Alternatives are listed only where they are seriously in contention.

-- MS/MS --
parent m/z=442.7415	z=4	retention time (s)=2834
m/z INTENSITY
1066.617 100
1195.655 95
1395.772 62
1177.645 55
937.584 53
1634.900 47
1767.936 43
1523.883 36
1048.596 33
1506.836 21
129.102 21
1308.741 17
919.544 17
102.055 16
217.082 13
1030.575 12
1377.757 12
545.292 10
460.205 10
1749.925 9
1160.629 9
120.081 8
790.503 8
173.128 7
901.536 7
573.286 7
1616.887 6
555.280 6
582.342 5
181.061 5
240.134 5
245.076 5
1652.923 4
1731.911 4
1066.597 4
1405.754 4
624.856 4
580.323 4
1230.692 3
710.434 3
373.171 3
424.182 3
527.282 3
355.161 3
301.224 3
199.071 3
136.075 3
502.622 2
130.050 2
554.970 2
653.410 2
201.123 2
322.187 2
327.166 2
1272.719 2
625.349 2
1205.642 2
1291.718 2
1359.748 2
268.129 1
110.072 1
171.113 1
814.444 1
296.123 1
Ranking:
1. DEKSLEEARKIFRF, 99%
Monoisotopic mass: 1766.9315 Da | Intensity explained: 81% | Bond coverage: 10 of 13 | Observed mass: 1766.937 Da | Order not fixed by the main ion series: A8-R9, I11-F12, R13-F14
Ions assigned: 322.187 -> y2+ | 582.342 -> y4+ | 710.434 -> y5+ | 937.584 -> y7+ | 1066.617 -> y8+ | 1195.655 -> y9+ | 1308.741 -> y10+ | 1395.772 -> y11+ | 1523.883 -> y12+ | 1652.923 -> y13+ | 245.076 -> b2+ | 373.171 -> b3+ | 460.205 -> b4+ | 573.286 -> b5+ | 1048.596 -> y8-H2O+ | 1177.645 -> y9-H2O+ | 1291.718 -> y10-NH3+ | 1377.757 -> y11-H2O+ | 1506.836 -> y12-NH3+ | 1634.900 -> y13-H2O+ | 355.161 -> b3-H2O+ | 555.280 -> b5-H2O+ | 217.082 -> a2+ | 545.292 -> a5+ | 1767.936 -> precursor+ | 173.128 -> int SL-CO | 201.123 -> int SL | 102.055 -> imm. E | 120.081 -> imm. F

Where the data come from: In terms of species, the sample is from Homo sapiens. Sample conditions: material: jejunum biopsy tissue; extract: peptides, guanidine HCl homogenate, acetonitrile precipitation, HLB solid phase extraction, reduced and alkylated. No protease step here; the peptides were measured undigested. The peptides were measured on Q Exactive.